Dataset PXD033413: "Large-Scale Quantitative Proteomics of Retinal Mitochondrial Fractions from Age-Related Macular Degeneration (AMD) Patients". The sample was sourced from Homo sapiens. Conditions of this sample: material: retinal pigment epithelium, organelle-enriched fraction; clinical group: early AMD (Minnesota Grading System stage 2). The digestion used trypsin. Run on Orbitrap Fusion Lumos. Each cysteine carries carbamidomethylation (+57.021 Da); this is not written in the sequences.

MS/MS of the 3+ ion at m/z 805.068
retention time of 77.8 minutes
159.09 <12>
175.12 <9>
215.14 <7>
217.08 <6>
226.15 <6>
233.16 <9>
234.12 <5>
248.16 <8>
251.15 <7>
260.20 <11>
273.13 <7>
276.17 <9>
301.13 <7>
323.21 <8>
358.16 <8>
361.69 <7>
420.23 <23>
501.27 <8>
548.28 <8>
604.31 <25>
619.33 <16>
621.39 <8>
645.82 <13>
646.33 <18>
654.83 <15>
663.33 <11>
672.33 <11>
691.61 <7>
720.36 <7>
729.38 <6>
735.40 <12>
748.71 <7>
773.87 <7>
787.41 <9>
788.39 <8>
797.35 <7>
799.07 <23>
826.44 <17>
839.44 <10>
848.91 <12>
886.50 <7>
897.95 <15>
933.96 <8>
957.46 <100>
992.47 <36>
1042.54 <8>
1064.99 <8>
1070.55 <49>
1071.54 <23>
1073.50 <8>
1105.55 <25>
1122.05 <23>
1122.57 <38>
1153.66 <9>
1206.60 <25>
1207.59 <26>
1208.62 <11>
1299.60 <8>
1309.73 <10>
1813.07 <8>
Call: RDLALSEGDIHTLGCGVAQCLK (fairly high)
Modifications: only the fixed ones
Calculated mass: 2412.1890 Da
Protein: Integrin alpha-V (ITGAV, P06756)
Position in protein: 890-911
Organism: Homo sapiens
Observed mass: 2412.182 Da
Order not fixed by the main ion series: R1-D2, L3-D9, G14-V17, L21-K22
Annotated peaks: 215.14 int. TL | 217.08 int. SE | 251.15 int. IH | 260.20 y2 | 276.17 b5-H2O++ | 420.23 y3 | 548.28 y4 | 604.31 b11++ | 619.33 y5 | 654.83 b12++ | 663.33 y12-H2O++ | 672.33 y12++ | 720.36 y13-NH3++ | 799.07 parent-H2O+++ | 897.95 b17++ | 957.46 b9 | 992.47 y9 | 1070.55 b10 | 1071.54 y20++ | 1105.55 y10 | 1206.60 y11 | 1207.59 b11